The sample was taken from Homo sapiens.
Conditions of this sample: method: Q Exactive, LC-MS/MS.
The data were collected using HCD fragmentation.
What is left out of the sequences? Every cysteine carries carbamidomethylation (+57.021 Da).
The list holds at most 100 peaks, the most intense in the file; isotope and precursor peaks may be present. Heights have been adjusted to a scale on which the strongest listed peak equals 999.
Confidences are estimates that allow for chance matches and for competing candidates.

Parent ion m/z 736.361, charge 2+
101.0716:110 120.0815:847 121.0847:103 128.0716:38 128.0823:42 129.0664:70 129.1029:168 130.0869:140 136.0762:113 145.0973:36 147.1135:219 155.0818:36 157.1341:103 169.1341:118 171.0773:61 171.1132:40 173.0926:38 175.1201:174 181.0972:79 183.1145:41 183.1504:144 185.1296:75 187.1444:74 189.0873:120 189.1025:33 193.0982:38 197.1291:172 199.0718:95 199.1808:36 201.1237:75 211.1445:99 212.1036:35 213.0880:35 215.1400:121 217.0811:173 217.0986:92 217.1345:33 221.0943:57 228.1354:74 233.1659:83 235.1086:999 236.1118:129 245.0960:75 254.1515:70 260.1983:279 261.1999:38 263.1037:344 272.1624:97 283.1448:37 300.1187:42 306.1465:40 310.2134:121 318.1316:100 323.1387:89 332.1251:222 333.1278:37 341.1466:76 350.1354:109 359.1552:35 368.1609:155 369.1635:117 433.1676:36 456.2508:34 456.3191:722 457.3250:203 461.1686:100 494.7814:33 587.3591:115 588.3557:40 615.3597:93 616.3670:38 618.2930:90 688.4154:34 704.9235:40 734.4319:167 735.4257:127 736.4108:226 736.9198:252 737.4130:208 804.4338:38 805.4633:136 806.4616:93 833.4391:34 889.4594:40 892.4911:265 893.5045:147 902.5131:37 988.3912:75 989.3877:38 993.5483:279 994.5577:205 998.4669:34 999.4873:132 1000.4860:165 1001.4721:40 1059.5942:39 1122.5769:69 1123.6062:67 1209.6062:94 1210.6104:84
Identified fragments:
120.0815 → imm F
121.0847 → imm F 13C
129.1029 → y1-18
130.0869 → y1-17
147.1135 → y1
169.1341 → int(PV-28)
171.0773 → int(TS-18)
189.0873 → int(TS)
197.1291 → int(PV)
199.0718 → int(SE-18)
217.0811 → int(SE)
235.1086 → a2
236.1118 → a2 13C
245.0960 → b2-18
260.1983 → y2
261.1999 → y2 13C
263.1037 → b2
300.1187 → int(SET-18)
306.1465 → int(SAF)
310.2134 → int(PVL)
318.1316 → int(SET)
332.1251 → b3-18
333.1278 → b3-18 13C
350.1354 → b3
456.3191 → y4
457.3250 → y4 13C
461.1686 → b4-18
587.3591 → y5
734.4319 → y6
805.4633 → y7
806.4616 → y7 13C
892.4911 → y8
993.5483 → y9
994.5577 → y9 13C
1122.5769 → y10
1209.6062 → y11
1210.6104 → y11 13C
Peptide call: N(deam)FSETSAFMPVLK [secure]
Formula: C67H102N14O21S
Monoisotopic mass: 1470.7065 Da
Share of listed intensity explained: 60%
Bond coverage: 10 of 12
From protein: Protein transport protein Sec31A (SEC31A, O94979)
Residues: 1197-1209
Observed mass: 1470.707 Da